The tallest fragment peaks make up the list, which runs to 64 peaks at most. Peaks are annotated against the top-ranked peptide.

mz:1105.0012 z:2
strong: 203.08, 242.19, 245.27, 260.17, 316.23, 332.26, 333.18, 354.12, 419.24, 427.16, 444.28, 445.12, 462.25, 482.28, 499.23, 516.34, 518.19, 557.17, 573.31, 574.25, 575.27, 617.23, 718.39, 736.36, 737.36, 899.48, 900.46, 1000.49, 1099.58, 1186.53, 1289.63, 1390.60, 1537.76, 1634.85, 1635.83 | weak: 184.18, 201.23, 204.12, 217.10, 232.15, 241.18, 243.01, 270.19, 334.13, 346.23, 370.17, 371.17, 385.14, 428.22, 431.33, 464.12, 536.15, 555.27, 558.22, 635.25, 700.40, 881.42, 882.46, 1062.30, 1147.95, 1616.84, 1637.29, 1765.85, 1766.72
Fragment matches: 573.31 y6, 1634.85 y15, 736.36 y7, 1000.49 y9, 316.23 b3, 444.28 b4, 899.48 y8, 1635.83 y15+i, 516.34 y5, 1390.60 y13, 575.27 b5, 718.39 y7-H2O, 445.12 b4+i, 1289.63 y12, 1099.58 y10, 1186.53 y11, 574.25 y6+i, 499.23 y5-NH3, 737.36 y7+i, 557.17 b5-H2O, 419.24 y4, 332.26 y3, 203.08 b2, 427.16 b4-NH3, 900.46 y8+i, 1537.76 y14, 882.46 y8-NH3, 555.27 y6-H2O, 1616.84 y15-H2O, 881.42 y8-H2O, 1765.85 y16, 1766.72 y16+i
Matches:
  SDIQMPFTCSVTYYGPSGQK (confidence 0.99)
Modifications: none | Precursor error: +0.5 ppm | Matched intensity: 71% | Cleavages seen: 16 of 19 | From protein: CD166 antigen (Alcam, Q61490) | Residues: 212-231 | Order taken from the database: S1-D2, G18-K20

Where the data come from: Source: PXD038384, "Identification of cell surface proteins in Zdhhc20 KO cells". This one is from Mus musculus. Experimental condition: material: pancreatic cancer cells; genotype: wild type (parental); extract: cell surface biotinylation enrichment. Digestion enzyme: trypsin. Mass spectrometer: Orbitrap Fusion Lumos. Fragmentation method: HCD. Fragments were measured at unit resolution, so match them within 0.5 m/z.